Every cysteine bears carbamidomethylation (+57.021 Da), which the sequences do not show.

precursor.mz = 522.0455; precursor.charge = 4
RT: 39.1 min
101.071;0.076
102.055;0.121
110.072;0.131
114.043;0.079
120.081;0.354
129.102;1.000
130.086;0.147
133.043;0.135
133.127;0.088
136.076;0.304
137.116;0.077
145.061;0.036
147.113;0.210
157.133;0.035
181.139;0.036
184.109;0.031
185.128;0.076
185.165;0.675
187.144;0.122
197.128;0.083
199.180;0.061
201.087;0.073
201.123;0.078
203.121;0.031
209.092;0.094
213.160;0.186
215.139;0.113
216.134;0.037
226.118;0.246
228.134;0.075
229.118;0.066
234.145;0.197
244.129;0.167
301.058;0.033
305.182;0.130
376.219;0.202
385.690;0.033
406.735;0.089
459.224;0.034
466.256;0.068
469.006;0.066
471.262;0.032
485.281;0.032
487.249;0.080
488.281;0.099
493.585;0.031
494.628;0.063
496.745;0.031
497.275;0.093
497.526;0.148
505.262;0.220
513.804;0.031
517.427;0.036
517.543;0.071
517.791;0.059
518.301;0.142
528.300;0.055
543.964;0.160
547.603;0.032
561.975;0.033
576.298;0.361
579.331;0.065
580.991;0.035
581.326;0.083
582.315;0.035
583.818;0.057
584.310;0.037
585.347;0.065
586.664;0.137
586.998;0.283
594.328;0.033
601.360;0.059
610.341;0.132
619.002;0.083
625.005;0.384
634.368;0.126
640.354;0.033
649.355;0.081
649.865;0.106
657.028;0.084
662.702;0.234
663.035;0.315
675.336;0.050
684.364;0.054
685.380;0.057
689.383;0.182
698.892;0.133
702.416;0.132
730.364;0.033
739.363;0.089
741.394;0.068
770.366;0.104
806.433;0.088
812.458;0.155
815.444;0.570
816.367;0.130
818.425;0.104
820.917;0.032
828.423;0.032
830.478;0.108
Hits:
- VLDKPSRLTEKELAEAASK, 99%
Monoisotopic mass: 2084.1477 Da
Mass error: +2.5 ppm
Explained intensity: 62%
Backbone bonds with an ion: 12 of 18
Organism: Homo sapiens
Neutral mass: 2084.153 Da
Order not shown by the fragments: P5-K11
Annotation:
147.11 y1+
234.15 y2+
305.18 y3+
376.22 y4+
505.26 y5+
576.30 y6+
689.38 y7+
818.43 y8+
815.44 y15++
543.96 y15+++
586.66 y16+++
625.01 y17+++
469.01 y17++++
662.70 y18+++
497.28 y18++++
213.16 b2+
634.37 b11++
698.89 b12++
594.33 b16+++
129.10 y1-H2O+
130.09 y1-NH3+
216.13 y2-H2O+
487.25 y5-H2O+
244.13 y5-H2O++
806.43 y15-H2O++
185.17 a2+
517.54 precursor-H2O++++
517.79 precursor-NH3++++
157.13 int. LA-CO
185.13 int. LA
187.14 int. LT-CO
197.13 int. LT-H2O
201.09 int. AE
201.12 int. LD-CO
215.14 int. LT
229.12 int. LD
684.36 int. PSRLTE
102.06 immonium E
497.53 y18++++ iso1
587.00 y16+++ iso1
663.04 y18+++ iso1

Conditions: Source species: Homo sapiens. Sample details: extract: whole proteome; method: triplex SILAC (light/medium/heavy), basic reversed-phase fractionation, Q Exactive; silac mix: light DMSO, medium lenalidomide 1 uM, heavy lenalidomide 10 uM; fraction: 01. Digest: trypsin. The fragmentation method was HCD.